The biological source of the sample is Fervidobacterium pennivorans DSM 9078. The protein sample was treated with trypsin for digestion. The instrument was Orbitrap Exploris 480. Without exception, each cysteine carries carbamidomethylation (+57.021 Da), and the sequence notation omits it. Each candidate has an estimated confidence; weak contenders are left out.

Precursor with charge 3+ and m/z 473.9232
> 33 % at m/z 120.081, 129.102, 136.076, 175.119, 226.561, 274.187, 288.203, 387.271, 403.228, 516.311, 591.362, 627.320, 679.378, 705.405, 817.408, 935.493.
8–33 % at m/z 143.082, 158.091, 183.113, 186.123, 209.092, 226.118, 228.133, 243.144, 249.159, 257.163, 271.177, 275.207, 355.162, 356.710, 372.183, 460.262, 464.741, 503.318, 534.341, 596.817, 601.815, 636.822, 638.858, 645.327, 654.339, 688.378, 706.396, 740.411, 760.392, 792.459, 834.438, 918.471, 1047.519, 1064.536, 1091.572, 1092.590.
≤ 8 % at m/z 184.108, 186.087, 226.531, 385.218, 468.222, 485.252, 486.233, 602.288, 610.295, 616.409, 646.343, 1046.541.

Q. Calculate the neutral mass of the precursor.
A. In daltons, 1418.748, from (m/z − 1.00728) × 3.

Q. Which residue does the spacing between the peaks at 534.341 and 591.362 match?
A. That is a gap of 57.021, so it matches glycine (G) (residue mass 57.021).

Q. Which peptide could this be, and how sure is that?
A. INKETENGFVLR
ID confidence: very strong

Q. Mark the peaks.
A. 175.119 = y1, 288.203 = y2, 387.271 = y3, 534.341 = y4, 591.362 = y5, 705.405 = y6, 834.438 = y7, 935.493 = y8, 1064.536 = y9, 596.817 = y10++, 228.133 = b2, 243.144 = b4++, 158.091 = y1-NH3, 271.177 = y2-NH3, 688.378 = y6-NH3, 817.408 = y7-NH3, 918.471 = y8-NH3, 1046.541 = y9-H2O, 1047.519 = y9-NH3, 645.327 = y11-NH3++, 120.081 = immonium F

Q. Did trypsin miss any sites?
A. 1 missed, following K3.

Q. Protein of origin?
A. CRISPR system Cms protein Csm5 (Ferpe_1550, H9UDM4), residues 303 to 314.

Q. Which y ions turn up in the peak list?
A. y1, y2, y3, y4, y5, y6, y7, y8, y9 and y10.